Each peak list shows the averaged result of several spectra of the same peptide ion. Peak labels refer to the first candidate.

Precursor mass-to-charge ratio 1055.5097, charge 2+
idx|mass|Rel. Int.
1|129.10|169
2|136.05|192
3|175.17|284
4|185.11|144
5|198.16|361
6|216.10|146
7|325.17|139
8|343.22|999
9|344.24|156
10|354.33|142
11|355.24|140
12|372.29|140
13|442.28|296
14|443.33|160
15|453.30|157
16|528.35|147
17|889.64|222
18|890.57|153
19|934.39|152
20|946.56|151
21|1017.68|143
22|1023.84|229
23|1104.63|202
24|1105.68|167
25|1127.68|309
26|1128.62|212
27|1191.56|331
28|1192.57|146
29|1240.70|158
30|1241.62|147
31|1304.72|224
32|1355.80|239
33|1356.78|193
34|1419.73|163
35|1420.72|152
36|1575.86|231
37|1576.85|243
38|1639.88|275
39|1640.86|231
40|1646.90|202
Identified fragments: y1 = 175.17 | y3 = 343.22 | y4 = 442.28 | y8 = 946.56 | y9 = 1017.68 | y10 = 1104.63 | y11 = 1191.56 | y12 = 1304.72 | y13 = 1419.73 | y15 = 1639.88 | b3 = 216.10 | b7 = 528.35 | y3-H2O = 325.17 | b3-H2O = 198.16 | b6-H2O = 453.30 | a5 = 372.29 | Y immonium = 136.05 | y10 iso1 = 1105.68 | y11 iso1 = 1192.57 | y13 iso1 = 1420.72 | y15 iso1 = 1640.86
Proposed sequence: GSALAAGYDLSSAEEM[+15.9949]VVPAR (99%)
Mods: oxidation on M16 | Molecular formula: C89H144N24O33S | Monoisotopic mass: 2109.0048 Da | Matched intensity: 58% | Backbone bonds with an ion: 12 of 20

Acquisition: The sample was prepared from Zea mays. The peptide ions were fragmented by HCD. Expect fragment mass errors of up to 0.5 m/z.